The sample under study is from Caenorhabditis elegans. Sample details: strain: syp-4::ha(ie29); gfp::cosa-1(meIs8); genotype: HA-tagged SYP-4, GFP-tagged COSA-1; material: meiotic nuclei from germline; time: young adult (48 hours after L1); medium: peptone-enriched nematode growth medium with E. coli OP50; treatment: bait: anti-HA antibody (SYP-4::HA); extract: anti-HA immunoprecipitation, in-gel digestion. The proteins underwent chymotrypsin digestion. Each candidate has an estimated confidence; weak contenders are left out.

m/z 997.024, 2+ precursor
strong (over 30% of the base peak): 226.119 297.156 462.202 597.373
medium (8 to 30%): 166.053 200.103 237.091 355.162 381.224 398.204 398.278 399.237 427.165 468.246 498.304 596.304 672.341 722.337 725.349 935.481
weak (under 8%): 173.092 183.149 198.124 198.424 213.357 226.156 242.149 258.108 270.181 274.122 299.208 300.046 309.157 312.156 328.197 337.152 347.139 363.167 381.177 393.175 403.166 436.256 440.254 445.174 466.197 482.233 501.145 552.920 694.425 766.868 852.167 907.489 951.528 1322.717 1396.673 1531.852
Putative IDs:
1. AQKAVVPGAEIQEPLPQAM[Oxidation] - high
Chemical formula: C87H145N23O28S; Calculated mass: 1992.0350 Da; Backbone bonds with an ion: 11 of 18; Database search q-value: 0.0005; Source protein: Peptidyl-prolyl cis-trans isomerase E (cyn-13, Q9U2S6)
Explained peaks:
y1+ +M[Oxidation]: 166.053
y2+ +A: 237.091
y4+ +PQ: 462.202
y6+ +PL: 672.341
y13+: 1396.673
b2+ +AQ: 200.103
b3+ +K: 328.197
b4+ +A: 399.237
b5+ +V: 498.304
b6+ +V: 597.373
b7+ +P: 694.425
b10+ +GAE: 951.528
b15+: 1531.852
y2-CH4SO+: 173.092
y3-H2O+: 347.139
y4-CH4SO+: 398.204
y4-NH3+: 445.174
b4-H2O+: 381.224
int. PGA: 226.119
int. GAE: 258.108
int. AVV: 270.181
int. PQA: 297.156
int. KAV: 299.208
int. QEP-H2O: 337.152
int. QEP: 355.162
int. KAVV: 398.278
int. PLPQ: 436.256
int. IQEP: 468.246
int. PGAEIQ: 596.304